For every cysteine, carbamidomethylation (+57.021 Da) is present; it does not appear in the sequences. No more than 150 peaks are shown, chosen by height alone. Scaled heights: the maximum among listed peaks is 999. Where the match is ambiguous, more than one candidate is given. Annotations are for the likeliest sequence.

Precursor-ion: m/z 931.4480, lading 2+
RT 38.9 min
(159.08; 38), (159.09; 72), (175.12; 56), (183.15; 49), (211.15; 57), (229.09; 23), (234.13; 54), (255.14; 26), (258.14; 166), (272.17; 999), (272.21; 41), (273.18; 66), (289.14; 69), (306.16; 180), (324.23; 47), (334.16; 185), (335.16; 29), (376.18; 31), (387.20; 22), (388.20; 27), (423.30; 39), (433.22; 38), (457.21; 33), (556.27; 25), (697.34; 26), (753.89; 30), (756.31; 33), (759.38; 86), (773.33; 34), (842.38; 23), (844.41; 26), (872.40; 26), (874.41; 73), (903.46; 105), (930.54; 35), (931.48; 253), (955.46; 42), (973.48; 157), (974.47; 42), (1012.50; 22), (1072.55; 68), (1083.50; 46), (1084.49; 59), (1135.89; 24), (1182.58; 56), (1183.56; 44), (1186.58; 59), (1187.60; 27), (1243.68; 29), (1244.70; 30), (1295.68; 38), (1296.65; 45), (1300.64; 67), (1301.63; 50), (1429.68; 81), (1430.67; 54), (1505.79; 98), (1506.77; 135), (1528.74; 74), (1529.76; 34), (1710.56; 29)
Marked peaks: 175.12 (y1), 272.17 (y2), 387.20 (y3), 759.38 (y6), 874.41 (y7), 973.48 (y8), 1072.55 (y9), 1186.58 (y10), 1300.64 (y11), 1429.68 (y12), 1528.74 (y13), 334.16 (b2), 433.22 (b3), 255.14 (y2-NH3), 773.33 (b6-NH3), 872.40 (b7-NH3), 306.16 (a2), 229.09 (int NN), 457.21 (int VENN), 159.09 (imm(W)), 273.18 (y2 isotope), 335.16 (b2 isotope), 974.47 (y8 isotope), 1301.63 (y11 isotope), 1430.67 (y12 isotope), 1529.76 (y13 isotope)
Best hit: WFVENNVVDSWVDPR 0.99
Mods: none
Molecular formula: C86H120N22O25
Theoretical neutral mass: 1860.8795 Da
Share of listed intensity explained: 58%
Cleavages seen: 11 of 14
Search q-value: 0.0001
Measured neutral mass: 1860.881 Da
Order not fixed by the main ion series: W1-F2, S10-V12

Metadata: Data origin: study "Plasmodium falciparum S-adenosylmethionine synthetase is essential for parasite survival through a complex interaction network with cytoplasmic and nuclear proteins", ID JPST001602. Experimental condition: organism: Plasmodium falciparum; strain: NF54; extract: streptavidin pull-down of biotinylated proteins; method: nanoLC-MS/MS Orbitrap Exploris 480 DDA positive mode. Protein cleavage by trypsin. Fragmentation by HCD.